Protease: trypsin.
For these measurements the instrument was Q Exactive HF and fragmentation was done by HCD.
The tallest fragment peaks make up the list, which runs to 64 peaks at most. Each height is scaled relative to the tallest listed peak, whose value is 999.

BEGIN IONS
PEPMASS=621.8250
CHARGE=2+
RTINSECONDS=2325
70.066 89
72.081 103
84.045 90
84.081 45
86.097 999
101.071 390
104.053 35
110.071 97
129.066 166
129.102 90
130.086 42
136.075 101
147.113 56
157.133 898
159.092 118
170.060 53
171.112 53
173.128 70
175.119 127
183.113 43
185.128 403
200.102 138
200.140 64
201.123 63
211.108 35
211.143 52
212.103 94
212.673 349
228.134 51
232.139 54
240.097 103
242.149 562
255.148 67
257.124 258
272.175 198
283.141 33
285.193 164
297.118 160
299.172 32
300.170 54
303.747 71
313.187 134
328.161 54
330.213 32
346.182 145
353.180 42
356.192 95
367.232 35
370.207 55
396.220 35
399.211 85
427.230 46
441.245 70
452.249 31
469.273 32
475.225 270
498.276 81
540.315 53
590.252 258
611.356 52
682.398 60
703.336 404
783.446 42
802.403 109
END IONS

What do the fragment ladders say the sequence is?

Precursor m/z 621.8250, charge 2+, neutral mass 1241.635 Da.

The y-ion series, read from the C-terminus, with a start of 19.018 (water plus a proton):
y1 175.119: +156.101 = R
y2 232.139: +57.020 = G
y3 346.182: +114.043 = N
y4 475.225: +129.043 = E
y5 590.252: +115.027 = D
y6 703.336: +113.084 = L/I
y7 802.403: +99.067 = V
How far from the last y ion to MH+? 440.24 = a gap, not read here

The b series is read from the N-terminus and starts from a proton (1.007):
b2 185.128: +184.121 = a gap that fits A + L/I (order open)
b3 242.149: +57.021 = G
b4 313.187: +71.038 = A
b5 441.245: +128.058 = Q
b6 540.315: +99.070 = V

From these steps alone: <184.121>GAQVLDENGR. Mass does not tell L from I, so L stands for either.

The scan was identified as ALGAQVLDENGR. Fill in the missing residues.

AL weighs 184.121, for the gap of 184.121.
The peptide's calculated mass is 1241.636 Da.

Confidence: 0.99
Peaks accounted for:
72.08,Imm-V
84.05,Imm-E-H2O
86.10,Imm-L/I
101.07,Imm-Q
129.07,internal-GA
157.13,a2
171.11,internal-LG
175.12,y1
185.13,b2
200.10,internal-AQ
200.14,internal-QV-CO
228.13,internal-QV
232.14,y2
242.15,b3
257.12,internal-GAQ
285.19,a4
299.17,internal-AQV
313.19,b4
346.18,y3
356.19,internal-GAQV
370.21,internal-LGAQ
441.25,b5
475.23,y4
540.32,b6
590.25,y5
703.34,y6
802.40,y7